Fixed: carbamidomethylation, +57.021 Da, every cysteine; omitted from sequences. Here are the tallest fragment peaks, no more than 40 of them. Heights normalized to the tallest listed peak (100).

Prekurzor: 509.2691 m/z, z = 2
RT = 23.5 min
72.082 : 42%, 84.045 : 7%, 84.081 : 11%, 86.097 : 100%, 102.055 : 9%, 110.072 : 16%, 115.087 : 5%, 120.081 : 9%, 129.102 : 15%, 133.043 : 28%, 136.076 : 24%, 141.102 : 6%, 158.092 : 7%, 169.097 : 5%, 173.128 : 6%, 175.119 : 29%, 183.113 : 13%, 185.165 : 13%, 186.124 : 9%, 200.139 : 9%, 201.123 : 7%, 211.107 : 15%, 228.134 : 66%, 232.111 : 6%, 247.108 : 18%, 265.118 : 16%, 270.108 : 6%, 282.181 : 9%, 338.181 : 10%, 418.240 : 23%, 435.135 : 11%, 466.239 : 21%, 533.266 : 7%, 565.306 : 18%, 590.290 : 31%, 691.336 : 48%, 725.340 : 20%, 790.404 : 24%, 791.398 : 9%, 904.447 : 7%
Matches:
* LNVTGDSVGR: firm, 99%
Mods: none; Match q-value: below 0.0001; Protein's organism: Myxococcus xanthus; Order not shown by the fragments: S7-G9
Peak annotations: 86.097 immonium L/I | 228.134 b2 | 691.336 y7 | 72.082 immonium V | 590.290 y6 | 175.119 y1 | 790.404 y8 | 418.240 y4 | 211.107 b2-NH3 | 183.113 internal-VT-H2O | 200.139 a2 | 533.266 y5 | 158.092 y1-NH3 | 201.123 internal-VT | 904.447 y9 | 173.128 internal-VT-CO

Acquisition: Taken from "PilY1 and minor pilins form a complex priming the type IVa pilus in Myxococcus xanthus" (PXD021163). This sample is of Myxococcus xanthus DK 1622 origin. Sample conditions: strain: DK1622 derivative. The protease here was trypsin. The spectra were recorded on Q Exactive.